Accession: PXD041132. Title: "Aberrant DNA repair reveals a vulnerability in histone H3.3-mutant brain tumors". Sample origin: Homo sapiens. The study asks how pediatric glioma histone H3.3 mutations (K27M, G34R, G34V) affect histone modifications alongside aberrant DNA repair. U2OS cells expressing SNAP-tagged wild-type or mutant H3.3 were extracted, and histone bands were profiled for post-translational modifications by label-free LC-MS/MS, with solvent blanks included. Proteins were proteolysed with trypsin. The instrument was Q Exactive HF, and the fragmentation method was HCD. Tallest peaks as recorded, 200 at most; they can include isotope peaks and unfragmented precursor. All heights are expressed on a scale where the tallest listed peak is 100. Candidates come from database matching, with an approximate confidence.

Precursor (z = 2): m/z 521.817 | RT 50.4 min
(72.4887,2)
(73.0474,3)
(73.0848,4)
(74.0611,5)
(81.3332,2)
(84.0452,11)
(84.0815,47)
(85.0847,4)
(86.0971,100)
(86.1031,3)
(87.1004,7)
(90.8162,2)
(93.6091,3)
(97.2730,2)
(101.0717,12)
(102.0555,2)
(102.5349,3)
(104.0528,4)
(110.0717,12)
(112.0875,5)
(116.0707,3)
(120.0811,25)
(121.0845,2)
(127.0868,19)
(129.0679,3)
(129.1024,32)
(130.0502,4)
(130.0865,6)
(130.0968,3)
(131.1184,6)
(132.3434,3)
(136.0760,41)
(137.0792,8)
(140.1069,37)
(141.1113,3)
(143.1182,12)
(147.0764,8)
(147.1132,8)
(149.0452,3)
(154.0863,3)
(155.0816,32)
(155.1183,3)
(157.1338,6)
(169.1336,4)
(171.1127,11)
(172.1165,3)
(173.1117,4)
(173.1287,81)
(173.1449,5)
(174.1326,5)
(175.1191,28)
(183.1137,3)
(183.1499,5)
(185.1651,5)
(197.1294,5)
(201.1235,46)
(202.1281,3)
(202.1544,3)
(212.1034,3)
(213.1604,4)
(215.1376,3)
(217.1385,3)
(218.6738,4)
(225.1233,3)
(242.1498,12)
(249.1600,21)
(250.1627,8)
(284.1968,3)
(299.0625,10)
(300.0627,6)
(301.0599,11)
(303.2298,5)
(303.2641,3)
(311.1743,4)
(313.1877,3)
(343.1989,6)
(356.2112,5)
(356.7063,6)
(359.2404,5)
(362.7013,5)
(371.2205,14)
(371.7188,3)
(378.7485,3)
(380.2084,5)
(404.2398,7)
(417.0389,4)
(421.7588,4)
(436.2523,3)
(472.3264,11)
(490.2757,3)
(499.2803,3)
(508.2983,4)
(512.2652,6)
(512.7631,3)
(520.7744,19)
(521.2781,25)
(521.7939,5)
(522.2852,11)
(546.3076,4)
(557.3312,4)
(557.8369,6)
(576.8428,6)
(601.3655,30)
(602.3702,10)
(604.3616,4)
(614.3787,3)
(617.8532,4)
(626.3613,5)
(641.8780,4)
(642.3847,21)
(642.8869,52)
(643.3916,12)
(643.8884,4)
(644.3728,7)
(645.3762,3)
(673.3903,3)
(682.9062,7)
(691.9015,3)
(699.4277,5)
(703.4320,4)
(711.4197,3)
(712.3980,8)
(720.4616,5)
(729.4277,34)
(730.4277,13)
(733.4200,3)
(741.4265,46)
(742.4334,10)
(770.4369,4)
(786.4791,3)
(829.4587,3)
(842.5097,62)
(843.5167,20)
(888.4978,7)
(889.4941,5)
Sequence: TVLQEIK(+56.03)R [fairly confident, 90%]
Modified residues: propionylation on K7
Elemental formula: C46H83N13O14
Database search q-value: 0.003
Precursor neutral mass: 1041.619 Da
Order not fixed by the main ion series: T1-V2
Labelled peaks: 74.0611 a1; 84.0452 imm(E-H2O); 86.0971 imm(L/I); 87.1004 imm(L/I) isotope; 101.0717 imm(Q); 102.0555 imm(E); 112.0875 imm(R-NH3); 173.1287 a2; 174.1326 a2 isotope; 175.1191 y1; 183.1137 b2-H2O; 201.1235 b2; 202.1281 b2 isotope; 356.2112 y5-H2O++; 356.7063 y5-NH3++; 359.2404 y2; 421.7588 y6++; 472.3264 y3; 601.3655 y4; 602.3702 y4 isotope; 711.4197 y5-H2O; 712.3980 y5-NH3; 729.4277 y5; 730.4277 y5 isotope; 842.5097 y6; 843.5167 y6 isotope